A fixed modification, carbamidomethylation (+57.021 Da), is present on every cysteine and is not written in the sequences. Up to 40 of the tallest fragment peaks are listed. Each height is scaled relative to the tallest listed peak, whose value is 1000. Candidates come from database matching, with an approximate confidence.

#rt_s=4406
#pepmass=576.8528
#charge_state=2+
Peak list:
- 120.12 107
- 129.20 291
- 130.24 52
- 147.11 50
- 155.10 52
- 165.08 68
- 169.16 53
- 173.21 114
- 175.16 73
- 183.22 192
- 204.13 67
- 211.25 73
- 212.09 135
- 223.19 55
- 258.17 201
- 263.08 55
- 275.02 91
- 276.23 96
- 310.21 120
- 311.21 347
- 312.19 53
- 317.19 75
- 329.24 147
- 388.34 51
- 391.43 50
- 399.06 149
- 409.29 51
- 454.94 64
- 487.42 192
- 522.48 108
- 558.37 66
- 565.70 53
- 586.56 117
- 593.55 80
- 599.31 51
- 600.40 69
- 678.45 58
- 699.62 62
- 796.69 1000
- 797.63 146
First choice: EAGVPLVVLAGK
How sure: 0.99
Calculated monoisotopic mass: 1151.6914 Da; Precursor error: -0.3 ppm; Intensity explained: 58%; Bonds covered: 9 of 11; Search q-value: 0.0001; Protein match: Aconitate hydratase A (acn, Q9RTN7); Neutral mass: 1151.691 Da; Order not fixed by the main ion series: E1-G3
Matched peaks:
y1-H2O: 129.20
y1: 147.11
a2: 173.21
b2-H2O: 183.22
y2: 204.13
b3: 258.17
y3: 275.02
a4: 329.24
y4: 388.34
y8(2+): 399.06
y5: 487.42
y6: 586.56
y7: 699.62
y8: 796.69
y8 13C: 797.63

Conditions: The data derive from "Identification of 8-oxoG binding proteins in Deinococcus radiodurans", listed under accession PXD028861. Biological source: Deinococcus radiodurans R1 = ATCC 13939 = DSM 20539. Sample details: strain: R1 (ATCC 13939); material: whole-cell lysate; genotype: wild type; treatment: 8-oxoG-modified RNA bait; medium: TGY; time: harvested at OD600 0.8; extract: RNA affinity pull-down eluate. Proteolytic enzyme: trypsin. Fragmentation | HCD. Low-resolution MS/MS; allow 0.5 m/z on fragment masses.